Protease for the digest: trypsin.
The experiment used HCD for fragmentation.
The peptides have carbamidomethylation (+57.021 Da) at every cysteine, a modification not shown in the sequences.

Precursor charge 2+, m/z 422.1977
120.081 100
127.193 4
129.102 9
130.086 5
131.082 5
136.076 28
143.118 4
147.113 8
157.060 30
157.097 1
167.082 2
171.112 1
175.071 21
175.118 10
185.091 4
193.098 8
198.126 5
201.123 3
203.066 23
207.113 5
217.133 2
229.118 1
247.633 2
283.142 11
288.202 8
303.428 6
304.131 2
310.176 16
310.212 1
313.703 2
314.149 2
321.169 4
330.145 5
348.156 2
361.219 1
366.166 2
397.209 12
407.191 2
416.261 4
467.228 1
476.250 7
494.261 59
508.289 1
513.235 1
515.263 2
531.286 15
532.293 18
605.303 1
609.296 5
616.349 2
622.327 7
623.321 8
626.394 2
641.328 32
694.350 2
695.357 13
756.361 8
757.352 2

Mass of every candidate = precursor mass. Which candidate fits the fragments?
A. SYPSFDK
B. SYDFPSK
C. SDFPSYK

Candidate C: SDFPSYK.

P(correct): 99%
Marked peaks:
- imm F, 120.08
- y1-H2O, 129.10
- y1-NH3, 130.09
- imm Y, 136.08
- y1, 147.11
- internal PS-CO, 157.10
- internal PS-H2O, 167.08
- a2, 175.07
- internal PS, 185.09
- b2, 203.07
- y4++, 247.63
- y2, 310.18
- y5++, 321.17
- internal PSY-H2O, 330.15
- internal PSY, 348.16
- y3, 397.21
- y4-H2O, 476.25
- y4, 494.26
- y5-H2O, 623.32
- y5, 641.33
- y6, 756.36